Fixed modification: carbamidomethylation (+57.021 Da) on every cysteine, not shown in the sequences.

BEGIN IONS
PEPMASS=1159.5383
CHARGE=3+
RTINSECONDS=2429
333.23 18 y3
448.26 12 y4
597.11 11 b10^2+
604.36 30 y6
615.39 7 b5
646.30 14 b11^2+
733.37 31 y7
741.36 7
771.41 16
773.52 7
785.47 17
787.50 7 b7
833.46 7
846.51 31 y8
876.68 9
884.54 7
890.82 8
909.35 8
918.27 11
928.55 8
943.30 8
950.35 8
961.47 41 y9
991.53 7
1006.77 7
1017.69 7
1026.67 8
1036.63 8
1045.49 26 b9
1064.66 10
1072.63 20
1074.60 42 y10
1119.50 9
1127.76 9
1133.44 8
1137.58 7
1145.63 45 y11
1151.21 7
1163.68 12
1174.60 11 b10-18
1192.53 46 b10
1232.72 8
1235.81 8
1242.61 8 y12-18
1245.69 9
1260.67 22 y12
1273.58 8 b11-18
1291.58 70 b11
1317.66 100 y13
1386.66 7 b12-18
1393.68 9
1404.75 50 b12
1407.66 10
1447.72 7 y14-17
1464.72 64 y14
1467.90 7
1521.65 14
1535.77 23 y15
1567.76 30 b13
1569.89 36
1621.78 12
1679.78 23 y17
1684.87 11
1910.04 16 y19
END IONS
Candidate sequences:
  KEEIDGDEEFVLYTEGSAFGDALDIEGVDASR 99%
Formula: C150H226N36O59; Theoretical neutral mass: 3475.5791 Da; Precursor mass error: +4.0 ppm; Intensity explained: 69%; Backbone bonds with an ion: 20 of 31; Neutral mass: 3475.593 Da; Residues whose order the peaks leave open: K1-D5, G6-D7, T14-E15, G16-S17, G27-V28, A30-R32

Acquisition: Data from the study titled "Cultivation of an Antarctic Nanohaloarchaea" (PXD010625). The sample: run type: fraction series; organism: Candidatus Nanohaloarchaeum antarcticus with Halorubrum lacusprofundi (enrichment co-culture); material: cells (whole cell protein extract); extract: SDS-PAGE gel slice, in-gel trypsin digest; fraction: gel slice below 52 kDa. Digestion protease: trypsin. Instrument used: Orbitrap Fusion Lumos. Fragments were measured at unit resolution, so match them within 0.5 m/z.